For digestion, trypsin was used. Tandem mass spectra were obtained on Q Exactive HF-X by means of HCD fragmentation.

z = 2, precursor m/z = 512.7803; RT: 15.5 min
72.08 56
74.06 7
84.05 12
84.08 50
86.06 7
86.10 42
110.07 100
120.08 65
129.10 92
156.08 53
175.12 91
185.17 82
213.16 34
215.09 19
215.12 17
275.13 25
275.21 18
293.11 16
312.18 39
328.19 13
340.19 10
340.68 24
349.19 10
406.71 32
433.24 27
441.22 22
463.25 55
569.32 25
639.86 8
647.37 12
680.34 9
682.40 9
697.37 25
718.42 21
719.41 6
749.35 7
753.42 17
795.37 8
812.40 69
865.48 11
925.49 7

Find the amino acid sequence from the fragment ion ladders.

The precursor at m/z 512.7803, charge 2+, has a neutral mass of 1023.546 Da.

The y series is read from the C-terminus and starts from water plus a proton (19.018):
y1 175.12: +156.10 = R
y2 312.18: +137.06 = H
y3 441.22: +129.04 = E
y4 569.32: +128.10 = K
y5 697.37: +128.05 = Q
y6 812.40: +115.03 = D
y7 925.49: +113.09 = L/I
Subtract the last y ion from the whole peptide (MH+): 99.06 = V

Here is the b series, read from the N-terminus and starting from a proton (1.007):
b2 213.16: +212.15 = possibly L/I + V (order not shown)
b3 328.19: +115.03 = D

Record: peptide VLDQKEHR, matched; mass 1023.546 Da, calculated. Caveat: nothing in these steps tells L from I.

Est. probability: 99%
Peak annotations: {"72.08": "V immonium", "84.05": "E-H2O immonium", "84.08": "K-NH3 immonium", "86.10": "L/I immonium", "110.07": "H immonium", "175.12": "y1", "185.17": "a2", "213.16": "b2", "312.18": "y2", "328.19": "b3", "340.19": "y5-H2O²⁺", "340.68": "y5-NH3²⁺", "349.19": "y5²⁺", "406.71": "y6²⁺", "441.22": "y3", "463.25": "y7²⁺", "569.32": "y4", "680.34": "y5-NH3", "697.37": "y5", "795.37": "y6-NH3", "812.40": "y6", "925.49": "y7"}